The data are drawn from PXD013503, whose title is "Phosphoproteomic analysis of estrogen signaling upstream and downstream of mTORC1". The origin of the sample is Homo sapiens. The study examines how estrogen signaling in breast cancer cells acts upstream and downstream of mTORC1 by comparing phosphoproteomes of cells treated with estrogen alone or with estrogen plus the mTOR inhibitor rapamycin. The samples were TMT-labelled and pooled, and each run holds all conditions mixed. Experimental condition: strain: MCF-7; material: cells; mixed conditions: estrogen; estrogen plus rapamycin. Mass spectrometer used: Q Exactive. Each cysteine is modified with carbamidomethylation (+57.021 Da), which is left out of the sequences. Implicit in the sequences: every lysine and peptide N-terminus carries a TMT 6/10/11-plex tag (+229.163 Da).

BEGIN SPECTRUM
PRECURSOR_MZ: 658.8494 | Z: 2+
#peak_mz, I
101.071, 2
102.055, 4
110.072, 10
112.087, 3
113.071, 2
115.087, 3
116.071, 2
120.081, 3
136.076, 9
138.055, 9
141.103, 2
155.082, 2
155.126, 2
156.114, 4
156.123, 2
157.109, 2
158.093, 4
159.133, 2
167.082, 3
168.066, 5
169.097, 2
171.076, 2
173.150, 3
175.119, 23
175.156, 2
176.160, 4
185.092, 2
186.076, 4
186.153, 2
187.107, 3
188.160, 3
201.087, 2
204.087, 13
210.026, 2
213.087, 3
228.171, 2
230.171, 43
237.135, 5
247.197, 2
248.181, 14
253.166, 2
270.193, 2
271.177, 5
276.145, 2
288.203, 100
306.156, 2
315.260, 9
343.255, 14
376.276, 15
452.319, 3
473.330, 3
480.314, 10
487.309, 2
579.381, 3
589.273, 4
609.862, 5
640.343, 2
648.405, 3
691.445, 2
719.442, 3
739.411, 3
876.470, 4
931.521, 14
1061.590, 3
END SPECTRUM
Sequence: LHVS[+79.9663]APDLR - high
Modified residues: phosphorylation on S4; Chemical formula: C52[13C]4H95N15[15N]O18P; Share of listed intensity explained: 66%; Bond coverage: 5 of 8; Protein's organism: Homo sapiens; Neutral mass: 1315.684 Da
Peak assignments: {"110.072": "H immonium", "112.087": "R-NH3 immonium", "141.103": "int. AP-CO", "157.109": "y1-H2O", "158.093": "y1-NH3", "169.097": "int. AP", "175.119": "y1", "185.092": "int. PD-CO", "213.087": "int. PD", "230.171": "tag ion", "237.135": "int. HV", "270.193": "y2-H2O", "271.177": "y2-NH3", "288.203": "y2", "315.260": "a1", "343.255": "b1", "452.319": "a2", "480.314": "b2", "579.381": "b3", "609.862": "precursor-H3PO4²⁺", "640.343": "y6-H3PO4", "648.405": "b4-H3PO4", "719.442": "b5-H3PO4", "739.411": "y7-H3PO4", "876.470": "y8-H3PO4", "931.521": "b7-H3PO4"}